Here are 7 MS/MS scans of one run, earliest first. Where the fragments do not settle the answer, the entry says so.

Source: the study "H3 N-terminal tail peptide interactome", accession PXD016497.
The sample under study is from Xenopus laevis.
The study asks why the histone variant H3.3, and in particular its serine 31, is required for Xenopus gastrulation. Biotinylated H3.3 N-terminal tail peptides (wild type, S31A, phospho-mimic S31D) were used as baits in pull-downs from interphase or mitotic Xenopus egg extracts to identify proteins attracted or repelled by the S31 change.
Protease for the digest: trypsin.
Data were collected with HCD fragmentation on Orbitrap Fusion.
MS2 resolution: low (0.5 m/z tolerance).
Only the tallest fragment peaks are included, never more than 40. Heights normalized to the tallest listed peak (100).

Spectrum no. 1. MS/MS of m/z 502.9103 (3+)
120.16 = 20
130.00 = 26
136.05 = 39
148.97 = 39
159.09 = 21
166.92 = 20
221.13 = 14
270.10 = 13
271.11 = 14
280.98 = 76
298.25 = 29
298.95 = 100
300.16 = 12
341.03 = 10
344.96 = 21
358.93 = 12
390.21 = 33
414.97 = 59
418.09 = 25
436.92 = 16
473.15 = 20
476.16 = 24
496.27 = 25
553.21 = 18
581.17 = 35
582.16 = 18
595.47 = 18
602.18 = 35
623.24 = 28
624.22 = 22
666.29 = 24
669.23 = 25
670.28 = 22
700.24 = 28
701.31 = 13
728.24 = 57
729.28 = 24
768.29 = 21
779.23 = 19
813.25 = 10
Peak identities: 136.05 is immonium Y | 271.11 is b(2) | 390.21 is y(3) or y(6)++ | 418.09 is b(3) | 553.21 is a(4) | 581.17 is b(4) | 666.29 is y(5) | 728.24 is b(5) | 729.28 is b(5) 13C | 779.23 is y(6)
Rank 1: RNFYFLEM(ox)NTR
Match probability: 99%
PTMs: oxidation on M8
Monoisotopic mass: 1505.7085 Da
Precursor mass error: +0.4 ppm
Intensity explained: 27%
Taxon: Xenopus laevis

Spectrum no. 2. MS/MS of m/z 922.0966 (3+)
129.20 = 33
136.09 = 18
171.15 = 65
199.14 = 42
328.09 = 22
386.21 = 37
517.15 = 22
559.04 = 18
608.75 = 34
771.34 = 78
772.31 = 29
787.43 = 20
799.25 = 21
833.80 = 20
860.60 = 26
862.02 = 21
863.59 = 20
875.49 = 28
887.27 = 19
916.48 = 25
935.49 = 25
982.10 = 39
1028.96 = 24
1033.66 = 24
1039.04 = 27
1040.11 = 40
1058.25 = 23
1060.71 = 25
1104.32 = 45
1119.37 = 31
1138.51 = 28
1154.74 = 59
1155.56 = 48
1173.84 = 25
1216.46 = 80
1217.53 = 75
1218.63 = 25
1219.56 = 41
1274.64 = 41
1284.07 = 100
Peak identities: 171.15 is a(2) | 199.14 is b(2) | 328.09 is b(3) | 386.21 is y(6)++ | 517.15 is y(8)++ | 771.34 is y(6) | 772.31 is y(6) 13C | 982.10 is y(16)++ | 1033.66 is y(8) | 1104.32 is y(18)++ | 1154.74 is y(19)++
Rank 1: VVEETEDMEQAELIDFDPSQQRR
Match probability: 90%
PTMs: none
Monoisotopic mass: 2763.2658 Da
Precursor mass error: +0.8 ppm
Intensity explained: 32%
Taxon: Xenopus laevis

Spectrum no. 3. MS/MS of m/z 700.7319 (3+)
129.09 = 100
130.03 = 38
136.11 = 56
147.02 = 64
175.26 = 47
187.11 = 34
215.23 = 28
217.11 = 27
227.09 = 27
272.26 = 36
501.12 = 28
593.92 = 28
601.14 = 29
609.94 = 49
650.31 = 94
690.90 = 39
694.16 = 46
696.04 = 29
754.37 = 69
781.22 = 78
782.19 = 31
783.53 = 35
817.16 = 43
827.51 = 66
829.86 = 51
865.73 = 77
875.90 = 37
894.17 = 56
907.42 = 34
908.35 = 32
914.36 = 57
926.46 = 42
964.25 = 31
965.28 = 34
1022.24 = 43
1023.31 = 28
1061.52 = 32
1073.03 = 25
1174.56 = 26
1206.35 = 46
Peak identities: 129.09 is y(1)-H2O | 147.02 is y(1) | 187.11 is y(3)++ | 501.12 is y(4) | 694.16 is y(12)++ | 817.16 is y(7) | 827.51 is b(7) | 865.73 is y(15)++ | 926.46 is b(8) | 1061.52 is y(9) | 1174.56 is y(10)
Rank 1: KLEEDVLVLEDQTSKLIK
Match probability: 99%
PTMs: none
Monoisotopic mass: 2099.1726 Da
Precursor mass error: +0.6 ppm
Intensity explained: 31%
Taxon: Xenopus laevis

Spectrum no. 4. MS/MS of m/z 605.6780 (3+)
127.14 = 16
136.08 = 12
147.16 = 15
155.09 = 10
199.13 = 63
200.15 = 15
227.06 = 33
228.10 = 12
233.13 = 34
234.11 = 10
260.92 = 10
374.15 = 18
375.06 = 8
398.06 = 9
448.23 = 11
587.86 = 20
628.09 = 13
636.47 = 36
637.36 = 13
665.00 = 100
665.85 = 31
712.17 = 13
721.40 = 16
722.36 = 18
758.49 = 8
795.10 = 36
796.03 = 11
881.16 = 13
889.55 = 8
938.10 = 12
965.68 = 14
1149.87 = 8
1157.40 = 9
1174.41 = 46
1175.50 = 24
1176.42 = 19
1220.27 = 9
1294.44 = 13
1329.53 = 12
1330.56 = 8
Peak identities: 147.16 is y(1) | 199.13 is a(2) | 227.06 is b(2) | 374.15 is b(3) | 448.23 is y(4) | 587.86 is y(11)++ | 636.47 is y(12)++ | 665.00 is y(13)++ | 721.40 is y(14)++ | 795.10 is y(15)++ | 1174.41 is y(11) | 1175.50 is y(11) 13C
Rank 1: IIFIGPPSSAIRDMGIK
Match probability: 90%
PTMs: none
Monoisotopic mass: 1814.0124 Da
Precursor mass error: -0.1 ppm
Intensity explained: 53%

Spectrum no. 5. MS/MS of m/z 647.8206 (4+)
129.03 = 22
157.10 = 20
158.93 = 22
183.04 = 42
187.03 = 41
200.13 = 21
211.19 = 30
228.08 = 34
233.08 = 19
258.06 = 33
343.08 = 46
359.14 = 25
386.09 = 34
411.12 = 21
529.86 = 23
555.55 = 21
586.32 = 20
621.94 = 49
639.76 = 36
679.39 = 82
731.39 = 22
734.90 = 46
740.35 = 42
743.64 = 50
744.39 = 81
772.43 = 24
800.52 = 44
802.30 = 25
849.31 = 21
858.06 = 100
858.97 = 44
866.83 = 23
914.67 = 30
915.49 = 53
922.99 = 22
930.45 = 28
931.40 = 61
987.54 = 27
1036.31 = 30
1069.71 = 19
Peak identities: 129.03 is y(1)-H2O | 158.93 is a(2) | 187.03 is b(2) | 258.06 is b(3) | 679.39 is y(11)++ | 740.35 is y(18)+++ | 800.52 is b(14)-H2O++ | 866.83 is y(14)++ | 914.67 is b(16)-H2O++ | 931.40 is y(15)++ | 987.54 is y(16)++ | 1036.31 is y(17)++
Rank 1: DAAIFPIQVEFTREVEEENHSK
Match probability: 90%
PTMs: none
Monoisotopic mass: 2587.2554 Da
Precursor mass error: -0.8 ppm
Intensity explained: 32%

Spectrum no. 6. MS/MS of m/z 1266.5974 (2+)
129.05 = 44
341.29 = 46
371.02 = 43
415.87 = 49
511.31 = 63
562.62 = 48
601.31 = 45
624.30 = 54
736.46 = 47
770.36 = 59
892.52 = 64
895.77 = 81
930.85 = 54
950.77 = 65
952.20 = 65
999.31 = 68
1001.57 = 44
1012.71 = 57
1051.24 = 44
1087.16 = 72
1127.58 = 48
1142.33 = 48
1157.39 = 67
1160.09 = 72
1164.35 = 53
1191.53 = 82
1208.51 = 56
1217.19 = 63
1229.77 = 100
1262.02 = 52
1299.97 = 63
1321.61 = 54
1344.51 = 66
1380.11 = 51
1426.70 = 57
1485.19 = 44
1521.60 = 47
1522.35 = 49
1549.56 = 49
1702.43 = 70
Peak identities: 129.05 is y(1)-H2O | 511.31 is b(5)-H2O | 624.30 is b(6)-H2O | 770.36 is b(7) | 999.31 is y(9) | 1012.71 is b(9)
Rank 1: LNVSDLQLETGTFDGTM(ox)AYAQNK
Match probability: 60%

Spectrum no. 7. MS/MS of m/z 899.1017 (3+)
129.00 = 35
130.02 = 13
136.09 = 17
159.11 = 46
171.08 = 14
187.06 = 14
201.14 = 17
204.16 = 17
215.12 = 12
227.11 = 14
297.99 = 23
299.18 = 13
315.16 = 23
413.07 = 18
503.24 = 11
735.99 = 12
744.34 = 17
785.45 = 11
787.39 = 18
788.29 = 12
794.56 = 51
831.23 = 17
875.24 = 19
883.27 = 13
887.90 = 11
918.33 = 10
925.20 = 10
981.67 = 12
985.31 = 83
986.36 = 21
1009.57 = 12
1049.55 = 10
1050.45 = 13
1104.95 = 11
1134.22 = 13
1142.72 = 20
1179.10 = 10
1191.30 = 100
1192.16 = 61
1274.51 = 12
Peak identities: 129.00 is y(1)-H2O | 159.11 is immonium W | 201.14 is y(2)-NH3 | 297.99 is b(2)-NH3 | 315.16 is b(2) | 744.34 is y(6) | 794.56 is y(22)+++ | 985.31 is y(18)++ | 1049.55 is y(19)++ | 1142.72 is y(21)++ | 1191.30 is y(22)++
Rank 1: WQPGEEPAGSVVQDSRLDTMFFAK
Match probability: 60%